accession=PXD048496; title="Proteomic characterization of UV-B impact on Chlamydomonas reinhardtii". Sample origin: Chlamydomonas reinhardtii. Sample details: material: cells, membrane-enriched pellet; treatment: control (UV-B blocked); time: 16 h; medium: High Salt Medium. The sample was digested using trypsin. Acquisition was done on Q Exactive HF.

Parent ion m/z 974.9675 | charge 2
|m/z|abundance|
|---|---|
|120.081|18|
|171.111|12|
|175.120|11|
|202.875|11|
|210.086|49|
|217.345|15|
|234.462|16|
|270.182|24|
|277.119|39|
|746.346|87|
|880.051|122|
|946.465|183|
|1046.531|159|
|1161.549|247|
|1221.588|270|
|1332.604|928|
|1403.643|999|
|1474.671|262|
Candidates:
- IGVFEAGDDVSLYSYTGR (90%)
Modifications: none; Molecular formula: C87H129N21O30; Precursor error: -0.5 ppm; Bond coverage: 7 of 17; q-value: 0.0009; Residues the ladder does not order: I1-G2, F4-E5, G7-V10, S11-L12, Y13-G17
Interpreted peaks:
  1403.643 y13
  1332.604 y12
  946.465 y8
  746.346 y6
  277.119 FE internal
  270.182 b3
  120.081 immonium F
  171.111 b2
  175.120 y1